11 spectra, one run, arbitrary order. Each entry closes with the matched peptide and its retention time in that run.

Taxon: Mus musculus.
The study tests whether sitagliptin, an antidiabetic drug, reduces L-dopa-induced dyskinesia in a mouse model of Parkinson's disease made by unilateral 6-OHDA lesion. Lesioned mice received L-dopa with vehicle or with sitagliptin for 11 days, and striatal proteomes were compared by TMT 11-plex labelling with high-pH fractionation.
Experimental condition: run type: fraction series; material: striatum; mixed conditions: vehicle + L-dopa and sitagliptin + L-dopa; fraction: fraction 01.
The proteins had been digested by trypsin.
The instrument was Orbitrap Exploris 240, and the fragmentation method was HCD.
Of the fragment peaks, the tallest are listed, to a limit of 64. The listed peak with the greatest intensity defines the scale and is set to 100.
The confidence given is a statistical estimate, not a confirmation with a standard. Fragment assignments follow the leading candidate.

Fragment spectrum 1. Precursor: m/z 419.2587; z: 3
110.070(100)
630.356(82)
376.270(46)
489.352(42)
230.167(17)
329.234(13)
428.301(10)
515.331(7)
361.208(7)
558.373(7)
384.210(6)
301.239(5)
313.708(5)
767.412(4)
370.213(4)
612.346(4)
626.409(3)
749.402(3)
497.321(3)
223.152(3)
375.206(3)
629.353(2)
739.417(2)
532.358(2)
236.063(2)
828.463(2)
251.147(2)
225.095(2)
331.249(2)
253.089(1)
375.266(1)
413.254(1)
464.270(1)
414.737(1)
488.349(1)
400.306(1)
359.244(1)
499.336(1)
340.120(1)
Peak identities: 110.07 -> imm(H), 223.15 -> int(HL-CO), 225.10 -> int(DH-CO), 230.17 -> tag ion, 251.15 -> int(HL), 253.09 -> int(DH), 301.24 -> a1, 313.71 -> y3++, 329.23 -> b1, 340.12 -> int(SDH), 359.24 -> y1-NH3, 375.21 -> b5-H2O++, 376.27 -> y1, 384.21 -> b5++, 400.31 -> a2, 413.25 -> prec-H2O+++, 414.74 -> y5++, 428.30 -> b2, 464.27 -> y6++, 489.35 -> y2, 497.32 -> b3-H2O, 515.33 -> b3, 612.35 -> b4-H2O, 626.41 -> y3, 630.36 -> b4, 739.42 -> a5, 749.40 -> b5-H2O, 767.41 -> b5, 828.46 -> y5
Ranking: {"(tmt)-VVSDHLK(tmt)": "99%"}
RT (min): 32.3

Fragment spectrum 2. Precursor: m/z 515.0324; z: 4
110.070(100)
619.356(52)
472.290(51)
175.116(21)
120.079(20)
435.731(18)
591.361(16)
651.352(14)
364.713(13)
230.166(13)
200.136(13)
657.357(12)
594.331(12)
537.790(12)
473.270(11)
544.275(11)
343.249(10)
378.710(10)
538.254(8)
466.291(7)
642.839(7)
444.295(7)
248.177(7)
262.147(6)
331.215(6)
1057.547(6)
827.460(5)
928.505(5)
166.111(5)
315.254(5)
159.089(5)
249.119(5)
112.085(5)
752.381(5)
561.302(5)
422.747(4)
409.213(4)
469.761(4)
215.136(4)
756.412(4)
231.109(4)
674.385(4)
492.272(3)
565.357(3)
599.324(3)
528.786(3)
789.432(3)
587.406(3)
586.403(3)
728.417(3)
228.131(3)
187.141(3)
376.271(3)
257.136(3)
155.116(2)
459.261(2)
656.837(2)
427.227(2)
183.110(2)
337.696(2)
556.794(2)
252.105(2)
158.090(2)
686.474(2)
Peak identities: 110.07 -> imm(H), 112.09 -> imm(R-NH3), 120.08 -> imm(F), 158.09 -> y1-NH3, 166.11 -> y2++, 175.12 -> y1, 187.14 -> int(IT-CO), 200.14 -> int(NI-CO), 215.14 -> int(IT), 228.13 -> int(NI), 230.17 -> tag ion, 252.11 -> int(HN), 315.25 -> a1, 331.22 -> y2, 337.70 -> y5++, 343.25 -> b1, 378.71 -> b4++, 422.75 -> y7++, 435.73 -> b5++, 444.30 -> a2, 472.29 -> b2, 473.27 -> y8++, 492.27 -> b6++, 528.79 -> y9-H2O++, 537.79 -> y9++, 544.28 -> y4-NH3, 556.79 -> b7++, 561.30 -> y4, 591.36 -> a3, 594.33 -> y10++, 619.36 -> b3, 642.84 -> y11-NH3++, 651.35 -> y11++, 657.36 -> y5-NH3, 674.39 -> y5, 728.42 -> a4, 756.41 -> b4, 827.46 -> y7-NH3, 928.51 -> y8-NH3, 1057.55 -> y9-NH3
Ranking: {"(tmt)-LEFHNIETGIITERR": "99%"}
RT (min): 57.8

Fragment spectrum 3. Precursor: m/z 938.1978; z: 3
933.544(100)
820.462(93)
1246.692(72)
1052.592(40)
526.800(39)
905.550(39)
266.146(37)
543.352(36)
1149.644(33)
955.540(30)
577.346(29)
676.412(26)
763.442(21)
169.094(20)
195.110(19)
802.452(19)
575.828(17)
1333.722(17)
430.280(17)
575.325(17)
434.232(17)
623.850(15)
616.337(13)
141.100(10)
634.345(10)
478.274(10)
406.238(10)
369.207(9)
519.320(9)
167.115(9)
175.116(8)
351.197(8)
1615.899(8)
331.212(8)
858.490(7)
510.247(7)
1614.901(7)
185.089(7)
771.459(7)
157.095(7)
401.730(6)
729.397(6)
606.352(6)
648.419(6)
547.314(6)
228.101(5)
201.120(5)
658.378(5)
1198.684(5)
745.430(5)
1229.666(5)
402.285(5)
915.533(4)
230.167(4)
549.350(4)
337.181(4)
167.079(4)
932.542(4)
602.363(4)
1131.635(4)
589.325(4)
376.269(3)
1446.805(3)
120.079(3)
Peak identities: 120.08 -> imm(F), 141.10 -> int(PA-CO), 157.10 -> int(SP-CO), 167.08 -> int(SP-H2O), 167.12 -> int(PP-CO), 169.09 -> int(PA), 175.12 -> y1, 185.09 -> int(SP), 195.11 -> int(PP), 201.12 -> int(LS), 230.17 -> tag ion, 266.15 -> int(PPA), 331.21 -> b1, 337.18 -> int(PAPA), 369.21 -> int(PALS), 402.29 -> a2, 430.28 -> b2, 434.23 -> int(PPAPA), 478.27 -> y9++, 510.25 -> int(PPSLD), 526.80 -> y10++, 543.35 -> y5, 547.31 -> int(PPAPAL), 549.35 -> a3, 575.33 -> y11++, 575.83 -> y11++ isotope, 577.35 -> b3, 589.33 -> int(PPPPSL), 623.85 -> y12++, 648.42 -> a4, 658.38 -> y6, 676.41 -> b4, 745.43 -> b5-H2O, 763.44 -> b5, 771.46 -> y7, 802.45 -> b6-H2O, 820.46 -> b6, 858.49 -> y8, 905.55 -> a7, 915.53 -> b7-H2O, 933.54 -> b7, 955.54 -> y9, 1052.59 -> y10, 1131.64 -> y11-H2O, 1149.64 -> y11, 1198.68 -> b10, 1229.67 -> y12-NH3, 1246.69 -> y12, 1333.72 -> y13, 1446.81 -> y14, 1614.90 -> y16, 1615.90 -> y16 isotope
Ranking: {"(tmt)-TVFVSGLPPAPALSPPPPSLDLAALR": "99%"}
RT (min): 117.2

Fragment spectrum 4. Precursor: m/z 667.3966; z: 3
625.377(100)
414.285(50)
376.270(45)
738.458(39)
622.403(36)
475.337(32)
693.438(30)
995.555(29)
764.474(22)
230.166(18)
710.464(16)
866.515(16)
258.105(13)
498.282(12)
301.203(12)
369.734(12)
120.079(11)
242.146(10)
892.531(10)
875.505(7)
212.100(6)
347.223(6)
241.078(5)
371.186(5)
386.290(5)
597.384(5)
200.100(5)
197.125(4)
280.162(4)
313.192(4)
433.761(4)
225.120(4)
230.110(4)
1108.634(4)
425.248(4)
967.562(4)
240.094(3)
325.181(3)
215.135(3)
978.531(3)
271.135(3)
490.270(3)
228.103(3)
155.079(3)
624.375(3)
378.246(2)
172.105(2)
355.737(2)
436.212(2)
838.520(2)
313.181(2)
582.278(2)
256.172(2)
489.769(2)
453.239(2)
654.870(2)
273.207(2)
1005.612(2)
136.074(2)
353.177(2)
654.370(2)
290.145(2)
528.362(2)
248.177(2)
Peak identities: 120.08 -> imm(F), 172.11 -> int(QA-CO), 200.10 -> int(QA), 212.10 -> int(PN), 230.11 -> int(QE-CO), 230.17 -> tag ion, 240.09 -> int(QE-H2O), 242.15 -> int(IQ), 258.11 -> int(QE), 271.14 -> int(QAA), 273.21 -> a1, 290.15 -> int(AAF), 301.20 -> b1, 313.18 -> int(IQA), 325.18 -> int(LPN), 347.22 -> y4++, 353.18 -> int(IQE-H2O), 371.19 -> int(IQE), 376.27 -> y1, 386.29 -> a2, 414.29 -> b2, 453.24 -> int(PNIQ), 475.34 -> y2, 582.28 -> int(PNIQE), 597.38 -> a4, 622.40 -> y3, 625.38 -> b4, 693.44 -> y4, 710.46 -> a5, 738.46 -> b5, 764.47 -> y5, 838.52 -> a6, 866.52 -> b6, 875.51 -> y6-NH3, 892.53 -> y6, 967.56 -> a7, 978.53 -> b7-NH3, 995.56 -> b7, 1005.61 -> y7, 1108.63 -> b8
Ranking: {"(tmt)-ALPNIQEIQAAFVK(tmt)": "99%"}
RT (min): 103.6

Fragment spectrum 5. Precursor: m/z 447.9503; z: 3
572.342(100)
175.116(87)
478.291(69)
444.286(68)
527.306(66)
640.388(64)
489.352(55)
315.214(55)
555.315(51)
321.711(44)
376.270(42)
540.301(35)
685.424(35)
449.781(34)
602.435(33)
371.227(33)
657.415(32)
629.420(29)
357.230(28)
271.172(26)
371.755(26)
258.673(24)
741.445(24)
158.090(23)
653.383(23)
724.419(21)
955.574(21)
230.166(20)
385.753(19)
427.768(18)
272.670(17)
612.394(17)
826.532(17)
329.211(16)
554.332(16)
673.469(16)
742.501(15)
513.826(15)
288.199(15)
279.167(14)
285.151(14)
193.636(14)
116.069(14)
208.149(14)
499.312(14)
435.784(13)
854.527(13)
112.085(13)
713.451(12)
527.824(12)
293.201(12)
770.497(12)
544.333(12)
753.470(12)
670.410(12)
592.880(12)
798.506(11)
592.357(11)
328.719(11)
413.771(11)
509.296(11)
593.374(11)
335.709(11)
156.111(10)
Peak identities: 112.09 -> imm(R-NH3), 158.09 -> y1-NH3, 175.12 -> y1, 193.64 -> b1++, 230.17 -> tag ion, 271.17 -> y2-NH3, 272.67 -> b3++, 285.15 -> int(QGV), 288.20 -> y2, 329.21 -> b4++, 385.75 -> b5++, 444.29 -> y4, 449.78 -> b6++, 478.29 -> b7++, 527.31 -> b3-NH3, 527.82 -> b8++, 544.33 -> b3, 555.32 -> y5-NH3, 572.34 -> y5, 629.42 -> a4, 640.39 -> b4-NH3, 657.42 -> b4, 685.42 -> y6, 742.50 -> a5, 753.47 -> b5-NH3, 770.50 -> b5, 798.51 -> y7, 955.57 -> b7
Ranking: {"(tmt)-RGTLIQGVLR": "99%"}
Apparently also in the isolation window: (tmt)-RGNLALLK(tmt) (3+, m/z 448.30): 376.27 -> y1, 489.35 -> y2, 602.44 -> y3, 670.41 -> b4, 673.47 -> y4, 741.45 -> b5, 854.53 -> b6
RT (min): 41.6

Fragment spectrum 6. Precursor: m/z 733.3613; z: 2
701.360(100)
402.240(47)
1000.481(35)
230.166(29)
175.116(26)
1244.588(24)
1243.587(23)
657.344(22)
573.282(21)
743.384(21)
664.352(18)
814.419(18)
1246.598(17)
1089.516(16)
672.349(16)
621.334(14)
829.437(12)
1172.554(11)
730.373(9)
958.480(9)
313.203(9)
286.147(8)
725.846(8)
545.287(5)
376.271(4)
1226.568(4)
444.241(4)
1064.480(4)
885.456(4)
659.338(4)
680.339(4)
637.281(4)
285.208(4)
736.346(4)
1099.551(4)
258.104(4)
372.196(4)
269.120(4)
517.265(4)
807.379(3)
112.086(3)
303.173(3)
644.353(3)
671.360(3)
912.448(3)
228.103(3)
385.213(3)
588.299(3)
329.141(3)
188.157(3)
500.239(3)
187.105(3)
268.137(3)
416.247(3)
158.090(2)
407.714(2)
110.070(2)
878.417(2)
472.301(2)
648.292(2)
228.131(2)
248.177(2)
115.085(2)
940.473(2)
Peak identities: 112.09 -> imm(R-NH3), 158.09 -> y1-NH3, 175.12 -> y1, 230.17 -> tag ion, 258.10 -> int(AAD), 286.15 -> y2-NH3, 303.17 -> y2, 329.14 -> int(AAAD), 385.21 -> y3-NH3, 402.24 -> y3, 444.24 -> b2-CH4SO, 500.24 -> y4-NH3, 517.27 -> y4, 573.28 -> b3-CH4SO, 588.30 -> y5, 637.28 -> b3, 659.34 -> y6, 672.35 -> b4-CH4SO, 701.36 -> prec-CH4SO++, 730.37 -> y7, 736.35 -> b4, 743.38 -> b5-CH4SO, 807.38 -> b5, 814.42 -> b6-CH4SO, 829.44 -> y8, 878.42 -> b6, 885.46 -> b7-CH4SO, 940.47 -> y9-H2O, 958.48 -> y9, 1000.48 -> b8-CH4SO, 1064.48 -> b8, 1089.52 -> y10, 1099.55 -> b9-CH4SO
Ranking: {"(tmt)-M(ox)MEVAAADVQR": "95%"}
RT (min): 39.8

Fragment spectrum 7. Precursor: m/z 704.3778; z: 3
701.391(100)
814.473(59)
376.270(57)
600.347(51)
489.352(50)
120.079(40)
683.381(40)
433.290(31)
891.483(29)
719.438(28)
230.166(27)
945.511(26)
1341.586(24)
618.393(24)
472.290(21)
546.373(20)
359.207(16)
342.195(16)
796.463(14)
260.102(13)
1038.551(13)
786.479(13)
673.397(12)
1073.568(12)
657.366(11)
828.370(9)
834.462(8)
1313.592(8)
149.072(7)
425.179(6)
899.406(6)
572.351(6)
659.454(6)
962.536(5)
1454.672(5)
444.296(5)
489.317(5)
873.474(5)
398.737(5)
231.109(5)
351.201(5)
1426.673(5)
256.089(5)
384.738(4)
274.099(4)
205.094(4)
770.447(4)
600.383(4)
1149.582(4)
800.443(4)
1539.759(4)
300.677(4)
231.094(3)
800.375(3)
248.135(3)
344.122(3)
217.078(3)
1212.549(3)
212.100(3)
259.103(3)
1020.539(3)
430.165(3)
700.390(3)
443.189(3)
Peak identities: 120.08 -> imm(F), 205.09 -> int(FG), 217.08 -> int(DT), 230.17 -> tag ion, 231.09 -> int(TE), 256.09 -> int(GDT-H2O), 260.10 -> int(MQ), 274.10 -> int(GDT), 359.21 -> b1, 376.27 -> y1, 444.30 -> a2, 472.29 -> b2, 489.35 -> y2, 572.35 -> a3, 600.35 -> b3, 600.38 -> y3-H2O, 618.39 -> y3, 673.40 -> a4, 683.38 -> b4-H2O, 701.39 -> b4, 719.44 -> y4, 786.48 -> a5, 796.46 -> b5-H2O, 814.47 -> b5, 834.46 -> y5, 873.47 -> y6-H2O, 891.48 -> y6, 945.51 -> b6, 1020.54 -> y7-H2O, 1038.55 -> y7, 1073.57 -> b7, 1149.58 -> y8-NH3
Ranking: {"(tmt)-EIQTIMQFGDTEIK(tmt)": "99%"}
RT (min): 93.6

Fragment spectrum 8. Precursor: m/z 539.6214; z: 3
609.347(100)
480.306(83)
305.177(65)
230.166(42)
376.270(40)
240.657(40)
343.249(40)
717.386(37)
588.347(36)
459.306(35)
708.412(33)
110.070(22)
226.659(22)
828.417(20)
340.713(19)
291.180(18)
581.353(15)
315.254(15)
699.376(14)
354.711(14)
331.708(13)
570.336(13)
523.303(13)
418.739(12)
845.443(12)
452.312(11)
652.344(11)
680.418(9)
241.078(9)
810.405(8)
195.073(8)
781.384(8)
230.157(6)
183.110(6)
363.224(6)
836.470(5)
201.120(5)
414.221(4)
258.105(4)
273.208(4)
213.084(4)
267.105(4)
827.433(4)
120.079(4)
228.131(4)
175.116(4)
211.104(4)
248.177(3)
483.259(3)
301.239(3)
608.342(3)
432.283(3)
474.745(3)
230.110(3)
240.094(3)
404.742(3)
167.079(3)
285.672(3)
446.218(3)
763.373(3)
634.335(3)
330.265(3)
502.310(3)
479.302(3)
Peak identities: 110.07 -> imm(H), 228.13 -> int(VQ), 230.11 -> int(QE-CO), 230.17 -> tag ion, 240.09 -> int(QE-H2O), 240.66 -> b2++, 258.11 -> int(QE), 267.11 -> int(HE), 305.18 -> b3++, 315.25 -> a1, 343.25 -> b1, 354.71 -> b4++, 376.27 -> y1, 418.74 -> b5++, 446.22 -> y5-H2O++, 452.31 -> a2, 459.31 -> y2-CH4SO, 474.75 -> b6-NH3++, 480.31 -> b2, 483.26 -> b6++, 523.30 -> y2, 581.35 -> a3, 588.35 -> y3-CH4SO, 609.35 -> b3, 634.34 -> y3-H2O, 652.34 -> y3, 680.42 -> a4, 708.41 -> b4, 717.39 -> y4-CH4SO, 763.37 -> y4-H2O, 781.38 -> y4, 836.47 -> b5, 845.44 -> y5-CH4SO
Ranking: {"(tmt)-IHEVQEEM(ox)K(tmt)": "99%"}
RT (min): 26.2

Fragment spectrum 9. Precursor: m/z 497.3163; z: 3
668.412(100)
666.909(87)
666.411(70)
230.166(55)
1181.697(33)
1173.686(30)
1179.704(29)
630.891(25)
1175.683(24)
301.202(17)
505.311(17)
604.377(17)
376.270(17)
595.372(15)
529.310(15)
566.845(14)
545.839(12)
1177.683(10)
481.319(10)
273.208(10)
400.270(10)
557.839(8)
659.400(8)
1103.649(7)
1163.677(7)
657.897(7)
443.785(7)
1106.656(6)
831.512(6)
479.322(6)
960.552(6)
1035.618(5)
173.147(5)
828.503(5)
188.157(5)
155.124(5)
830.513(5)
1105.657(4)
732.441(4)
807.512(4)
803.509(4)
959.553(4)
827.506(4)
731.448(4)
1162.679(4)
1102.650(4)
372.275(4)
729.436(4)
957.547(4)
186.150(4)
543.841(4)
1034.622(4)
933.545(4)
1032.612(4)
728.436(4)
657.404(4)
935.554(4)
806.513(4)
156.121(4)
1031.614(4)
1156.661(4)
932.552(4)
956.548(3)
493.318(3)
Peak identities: 230.17 -> tag ion, 273.21 -> a1, 301.20 -> b1, 372.28 -> a2, 376.27 -> y1, 400.27 -> b2, 443.79 -> b4++, 481.32 -> y4++, 493.32 -> b5++, 505.31 -> y2, 529.31 -> b3, 545.84 -> y5++, 557.84 -> b6++, 595.37 -> y6++, 604.38 -> y3
Ranking: {"(tmt)-AVEK(tmt)VEK(tmt)": "99%"}
RT (min): 30.5

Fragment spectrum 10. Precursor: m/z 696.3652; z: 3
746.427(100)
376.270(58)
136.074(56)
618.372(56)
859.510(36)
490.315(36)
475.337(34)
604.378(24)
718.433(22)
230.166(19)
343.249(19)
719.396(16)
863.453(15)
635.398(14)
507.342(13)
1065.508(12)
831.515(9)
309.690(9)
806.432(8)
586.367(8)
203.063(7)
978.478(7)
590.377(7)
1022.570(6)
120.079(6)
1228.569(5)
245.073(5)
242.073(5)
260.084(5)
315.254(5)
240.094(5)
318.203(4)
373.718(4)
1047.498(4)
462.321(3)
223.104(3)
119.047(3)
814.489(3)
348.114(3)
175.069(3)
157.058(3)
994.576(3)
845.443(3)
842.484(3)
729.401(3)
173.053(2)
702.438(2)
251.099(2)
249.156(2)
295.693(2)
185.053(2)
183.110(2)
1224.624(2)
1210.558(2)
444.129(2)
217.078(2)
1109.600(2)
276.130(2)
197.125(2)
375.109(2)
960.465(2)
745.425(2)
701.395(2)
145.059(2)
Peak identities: 120.08 -> imm(F), 136.07 -> imm(Y), 145.06 -> int(GS), 173.05 -> int(DG), 175.07 -> int(SD-CO), 185.05 -> int(SD-H2O), 203.06 -> int(SD), 217.08 -> int(DE-CO), 223.10 -> int(YS-CO), 230.17 -> tag ion, 242.07 -> int(SDG-H2O), 245.07 -> int(DE), 251.10 -> int(YS), 260.08 -> int(SDG), 276.13 -> int(FQ), 315.25 -> a1, 343.25 -> b1, 375.11 -> int(DGSD), 376.27 -> y1, 462.32 -> a2, 475.34 -> y2, 490.32 -> b2, 586.37 -> y3-H2O, 590.38 -> a3, 604.38 -> y3, 618.37 -> b3, 701.40 -> y4-H2O, 718.43 -> a4, 719.40 -> y4, 729.40 -> b4-NH3, 746.43 -> b4, 806.43 -> y5, 831.52 -> a5, 842.48 -> b5-NH3, 845.44 -> y6-H2O, 859.51 -> b5, 863.45 -> y6, 960.47 -> y7-H2O, 978.48 -> y7, 994.58 -> a6, 1022.57 -> b6, 1047.50 -> y8-H2O, 1065.51 -> y8, 1109.60 -> b7, 1210.56 -> y9-H2O, 1224.62 -> b8, 1228.57 -> y9
Ranking: {"(tmt)-LFQQIYSDGSDEVK(tmt)": "99%"}
RT (min): 81.6

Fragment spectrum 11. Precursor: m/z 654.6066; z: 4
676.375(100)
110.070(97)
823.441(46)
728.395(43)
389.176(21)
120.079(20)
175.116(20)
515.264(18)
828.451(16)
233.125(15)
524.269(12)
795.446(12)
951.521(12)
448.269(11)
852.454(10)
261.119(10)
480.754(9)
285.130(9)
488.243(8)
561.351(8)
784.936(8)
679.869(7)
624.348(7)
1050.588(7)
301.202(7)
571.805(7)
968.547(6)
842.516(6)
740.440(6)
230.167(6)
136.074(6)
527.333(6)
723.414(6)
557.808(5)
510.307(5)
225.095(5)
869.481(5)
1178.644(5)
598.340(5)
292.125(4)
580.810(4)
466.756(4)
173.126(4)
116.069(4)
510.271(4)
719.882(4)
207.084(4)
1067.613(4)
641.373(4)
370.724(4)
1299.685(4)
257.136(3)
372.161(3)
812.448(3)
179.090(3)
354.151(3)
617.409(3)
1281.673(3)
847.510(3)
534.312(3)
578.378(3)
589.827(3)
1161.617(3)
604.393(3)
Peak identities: 110.07 -> imm(H), 120.08 -> imm(F), 136.07 -> imm(Y), 175.12 -> y1, 207.08 -> int(HS-H2O), 225.10 -> int(HS), 230.17 -> tag ion, 233.13 -> int(PY-CO), 257.14 -> int(FH-CO), 261.12 -> int(PY), 285.13 -> int(FH), 292.13 -> int(YQ), 301.20 -> b1, 354.15 -> int(FHS-H2O), 370.72 -> y6++, 372.16 -> int(FHS), 389.18 -> int(PYQ), 448.27 -> b2, 480.75 -> b6++, 488.24 -> int(PYQV), 510.31 -> y4-NH3, 515.26 -> b7-H2O++, 524.27 -> b7++, 527.33 -> y4, 534.31 -> y9++, 561.35 -> b3, 571.81 -> b8-H2O++, 580.81 -> b8++, 589.83 -> y10-NH3++, 598.34 -> y10++, 624.35 -> y5-NH3, 641.37 -> y5, 676.38 -> b4, 679.87 -> y11++, 719.88 -> y12-NH3++, 723.41 -> y6-NH3, 728.40 -> y12++, 740.44 -> y6, 784.94 -> y13++, 795.45 -> a5, 823.44 -> b5, 828.45 -> y14++, 852.45 -> y7-NH3, 869.48 -> y7, 951.52 -> y8-NH3, 968.55 -> y8, 1050.59 -> y9-NH3, 1067.61 -> y9, 1178.64 -> y10-NH3
Ranking: {"(tmt)-AFLDFHSLPYQVVEVNPVRR": "99%"}
RT (min): 88.7